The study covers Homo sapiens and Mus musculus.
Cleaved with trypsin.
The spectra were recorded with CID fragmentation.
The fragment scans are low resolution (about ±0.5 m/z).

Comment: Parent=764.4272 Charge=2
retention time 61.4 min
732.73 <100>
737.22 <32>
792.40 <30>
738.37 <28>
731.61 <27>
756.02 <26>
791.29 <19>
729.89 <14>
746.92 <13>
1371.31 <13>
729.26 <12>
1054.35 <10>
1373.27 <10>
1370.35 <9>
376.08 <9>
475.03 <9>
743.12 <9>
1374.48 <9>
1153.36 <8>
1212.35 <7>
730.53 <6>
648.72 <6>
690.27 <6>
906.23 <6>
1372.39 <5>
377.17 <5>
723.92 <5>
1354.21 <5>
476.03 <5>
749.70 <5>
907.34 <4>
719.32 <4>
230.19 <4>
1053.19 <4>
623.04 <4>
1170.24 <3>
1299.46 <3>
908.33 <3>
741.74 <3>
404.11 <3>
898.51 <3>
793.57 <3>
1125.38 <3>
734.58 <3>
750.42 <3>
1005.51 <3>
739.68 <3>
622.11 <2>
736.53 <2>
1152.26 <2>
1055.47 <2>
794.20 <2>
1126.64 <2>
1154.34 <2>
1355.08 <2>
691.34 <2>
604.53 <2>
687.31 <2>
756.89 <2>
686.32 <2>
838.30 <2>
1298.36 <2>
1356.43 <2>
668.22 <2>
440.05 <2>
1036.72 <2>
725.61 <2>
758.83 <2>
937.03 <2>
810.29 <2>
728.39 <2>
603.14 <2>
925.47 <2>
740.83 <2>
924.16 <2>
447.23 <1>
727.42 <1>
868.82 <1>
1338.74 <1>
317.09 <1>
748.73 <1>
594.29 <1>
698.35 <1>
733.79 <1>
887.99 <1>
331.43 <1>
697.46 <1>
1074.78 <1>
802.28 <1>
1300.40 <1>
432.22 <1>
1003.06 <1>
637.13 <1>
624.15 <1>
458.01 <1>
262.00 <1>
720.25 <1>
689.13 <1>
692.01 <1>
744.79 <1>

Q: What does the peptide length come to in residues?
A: Peptide length = 10 residues.

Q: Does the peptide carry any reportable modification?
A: Yes: a TMT 6/10/11-plex tag on the N-terminus and a TMT 6/10/11-plex tag on K10.

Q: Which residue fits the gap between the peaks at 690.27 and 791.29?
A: That is a gap of 101.02, so it matches threonine (T) (residue mass 101.05).

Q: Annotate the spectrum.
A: b5 737.22, prec-NH3++ 756.02, y5 791.29, y1 or a2 376.08, b3 or y2 475.03, y4 690.27, b5-H2O 719.32, b8 1053.19, b2 404.11, b4 622.11, b9 1152.26, y4 13C 691.34, b5-H2O 13C 720.25

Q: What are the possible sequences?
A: {"(tmt)-SSAFDTSQVK(tmt)": "99%"}

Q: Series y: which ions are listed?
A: y4 and y5.